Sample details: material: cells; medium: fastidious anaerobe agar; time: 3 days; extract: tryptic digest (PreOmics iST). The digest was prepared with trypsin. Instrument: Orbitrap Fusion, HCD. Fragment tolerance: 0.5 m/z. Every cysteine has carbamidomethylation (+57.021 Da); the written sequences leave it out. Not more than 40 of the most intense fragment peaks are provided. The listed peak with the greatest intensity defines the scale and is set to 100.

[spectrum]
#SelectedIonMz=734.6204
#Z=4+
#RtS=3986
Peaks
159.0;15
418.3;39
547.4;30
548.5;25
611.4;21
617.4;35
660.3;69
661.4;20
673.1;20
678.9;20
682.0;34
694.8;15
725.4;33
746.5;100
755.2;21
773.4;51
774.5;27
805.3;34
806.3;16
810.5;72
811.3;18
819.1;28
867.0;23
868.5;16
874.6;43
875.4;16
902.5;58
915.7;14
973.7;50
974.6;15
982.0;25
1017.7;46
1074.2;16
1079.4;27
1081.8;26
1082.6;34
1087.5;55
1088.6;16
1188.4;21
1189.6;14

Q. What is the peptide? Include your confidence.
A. WPIHRDPPAYEEQQTNAEILETGIK 99%

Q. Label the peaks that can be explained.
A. {"b12++": 746.5, "b13++": 810.5, "y6": 660.3, "y8 or b7": 902.5, "y10": 1087.5, "y7": 773.4, "y9": 973.7, "y18++ or b17++": 1017.7, "b14++": 874.6, "y4": 418.3, "b10++": 617.4, "b11++": 682.0, "b6": 805.3, "y5": 547.4, "y7 13C": 774.5, "b18++": 1081.8, "b16++": 982.0, "y11": 1188.4, "b17+++": 678.9, "y6 13C": 661.4, "y10 13C": 1088.6, "b6 13C": 806.3, "y9 13C": 974.6}

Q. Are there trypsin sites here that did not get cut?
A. Cleavage did not occur after R5; the total is 1.

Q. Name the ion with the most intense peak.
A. m/z 746.5 corresponds to b12++, i.e. the first 12 residues (WPIHRDPPAYEE), charge 2+.

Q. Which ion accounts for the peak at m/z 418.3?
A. Ion: y4. m/z: 418.3. Corresponds to the last 4 residues (TGIK), charge 1+.

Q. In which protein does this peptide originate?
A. ATP synthase subunit beta (atpD, D6GTR0), residues 111 to 135.